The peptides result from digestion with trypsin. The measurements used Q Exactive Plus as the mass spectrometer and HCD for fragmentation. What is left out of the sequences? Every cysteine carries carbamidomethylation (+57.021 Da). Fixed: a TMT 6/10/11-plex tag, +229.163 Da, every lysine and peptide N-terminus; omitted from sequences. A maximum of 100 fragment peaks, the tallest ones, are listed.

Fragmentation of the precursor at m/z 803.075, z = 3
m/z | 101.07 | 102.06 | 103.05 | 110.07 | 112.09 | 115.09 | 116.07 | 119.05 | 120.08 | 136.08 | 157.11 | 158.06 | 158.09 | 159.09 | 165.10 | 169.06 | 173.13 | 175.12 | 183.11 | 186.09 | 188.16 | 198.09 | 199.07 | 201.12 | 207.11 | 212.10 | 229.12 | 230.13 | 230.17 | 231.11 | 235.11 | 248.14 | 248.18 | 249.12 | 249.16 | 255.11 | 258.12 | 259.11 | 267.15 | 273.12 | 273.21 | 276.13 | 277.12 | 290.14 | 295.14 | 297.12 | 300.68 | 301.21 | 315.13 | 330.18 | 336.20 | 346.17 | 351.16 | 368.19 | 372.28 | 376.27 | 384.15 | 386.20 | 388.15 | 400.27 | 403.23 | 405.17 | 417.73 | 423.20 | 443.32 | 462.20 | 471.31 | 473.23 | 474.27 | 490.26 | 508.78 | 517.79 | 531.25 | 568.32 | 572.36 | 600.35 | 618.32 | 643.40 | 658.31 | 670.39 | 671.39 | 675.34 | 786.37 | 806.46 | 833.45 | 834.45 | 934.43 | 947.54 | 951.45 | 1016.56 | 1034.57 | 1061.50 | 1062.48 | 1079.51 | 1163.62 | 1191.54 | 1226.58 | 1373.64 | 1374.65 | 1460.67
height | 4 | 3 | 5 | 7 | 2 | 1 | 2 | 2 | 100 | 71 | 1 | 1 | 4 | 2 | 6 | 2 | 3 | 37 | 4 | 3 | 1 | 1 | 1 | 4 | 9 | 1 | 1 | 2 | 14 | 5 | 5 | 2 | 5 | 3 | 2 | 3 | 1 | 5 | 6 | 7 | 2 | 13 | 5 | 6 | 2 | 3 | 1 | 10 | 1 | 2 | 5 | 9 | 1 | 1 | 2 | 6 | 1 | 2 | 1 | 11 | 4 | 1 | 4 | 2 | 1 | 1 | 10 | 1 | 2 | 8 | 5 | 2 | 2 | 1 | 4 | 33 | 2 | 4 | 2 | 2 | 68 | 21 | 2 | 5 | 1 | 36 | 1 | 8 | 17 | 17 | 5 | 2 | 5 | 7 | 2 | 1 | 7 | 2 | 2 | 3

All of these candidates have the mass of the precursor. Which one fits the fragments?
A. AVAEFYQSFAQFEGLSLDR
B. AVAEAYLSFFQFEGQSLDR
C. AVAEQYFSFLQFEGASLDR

Result: B, AVAEAYLSFFQFEGQSLDR.

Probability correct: 0.99
Fragment matches:
101.07,imm. Q
102.06,imm. E
112.09,imm. R-17
120.08,imm. F
136.08,imm. Y
157.11,y1-18
158.09,y1-17
173.13,LS-28 internal
175.12,y1
183.11,LS-18 internal
186.09,GQ internal
201.12,LS internal
207.11,AY-28 internal
229.12,LD internal
230.17,whole tag
235.11,AY internal
248.14,FQ-28 internal
249.12,FE-28 internal
259.11,FE-18 internal
267.15,FF-28 internal
273.12,y2-17
273.21,a1
276.13,FQ internal
277.12,FE internal
290.14,y2
295.14,FF internal
297.12,EGQ-18 internal
301.21,b1
315.13,EGQ internal
372.28,a2
386.20,y3-17
400.27,b2
403.23,y3
405.17,QFE internal
423.20,FFQ internal
443.32,a3
462.20,QFEG internal
471.31,b3
473.23,y4-17
490.26,y4
531.25,y9-18^2
572.36,a4
600.35,b4
618.32,y5
643.40,a5
658.31,y6-17
671.39,b5
675.34,y6
786.37,y7-18
806.46,a6
834.45,b6
934.43,y8-17
947.54,b7
951.45,y8
1016.56,b8-18
1034.57,b8
1061.50,y9-18
1062.48,y9-17
1079.51,y9
1163.62,b9-18
1226.58,y10
1373.64,y11
1374.65,y11 13C
1460.67,y12